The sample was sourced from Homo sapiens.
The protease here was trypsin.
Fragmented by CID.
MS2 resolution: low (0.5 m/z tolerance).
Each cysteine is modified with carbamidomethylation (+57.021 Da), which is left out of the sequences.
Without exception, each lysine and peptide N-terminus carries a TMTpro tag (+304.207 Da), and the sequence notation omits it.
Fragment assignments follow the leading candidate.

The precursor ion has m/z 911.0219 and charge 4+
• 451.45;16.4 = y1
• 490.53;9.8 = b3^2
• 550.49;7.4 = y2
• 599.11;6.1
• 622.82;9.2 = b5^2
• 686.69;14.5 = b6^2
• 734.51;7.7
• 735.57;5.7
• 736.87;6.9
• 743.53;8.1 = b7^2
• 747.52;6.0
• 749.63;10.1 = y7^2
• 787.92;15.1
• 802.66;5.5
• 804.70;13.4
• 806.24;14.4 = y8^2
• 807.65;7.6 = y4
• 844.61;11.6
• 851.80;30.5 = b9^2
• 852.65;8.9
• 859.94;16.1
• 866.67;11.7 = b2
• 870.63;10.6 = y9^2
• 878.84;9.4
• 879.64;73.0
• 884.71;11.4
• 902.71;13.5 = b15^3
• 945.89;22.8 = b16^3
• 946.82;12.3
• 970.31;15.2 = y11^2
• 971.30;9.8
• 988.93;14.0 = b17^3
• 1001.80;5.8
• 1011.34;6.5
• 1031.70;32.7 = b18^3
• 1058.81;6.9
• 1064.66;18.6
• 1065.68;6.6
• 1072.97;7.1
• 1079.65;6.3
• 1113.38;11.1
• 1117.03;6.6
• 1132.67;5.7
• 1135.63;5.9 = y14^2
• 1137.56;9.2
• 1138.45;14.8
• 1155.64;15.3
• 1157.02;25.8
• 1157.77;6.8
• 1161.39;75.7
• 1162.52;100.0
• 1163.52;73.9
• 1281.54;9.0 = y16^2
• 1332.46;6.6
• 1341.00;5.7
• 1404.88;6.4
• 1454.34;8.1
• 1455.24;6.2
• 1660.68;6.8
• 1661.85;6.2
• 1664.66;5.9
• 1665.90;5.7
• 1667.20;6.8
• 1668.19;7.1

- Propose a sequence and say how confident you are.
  {"KELTYQNTDLSEIKEEEQVK": "99%"}

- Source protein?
  Leucine-rich repeat flightless-interacting protein 1 (LRRFIP1, Q32MZ4), residues 593 to 612.

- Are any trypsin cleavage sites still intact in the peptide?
  Cleavage was missed after K1 and K14, for a total of 2.

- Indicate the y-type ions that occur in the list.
  y1, y2, y4, y7, y8, y9, y11, y14 and y16.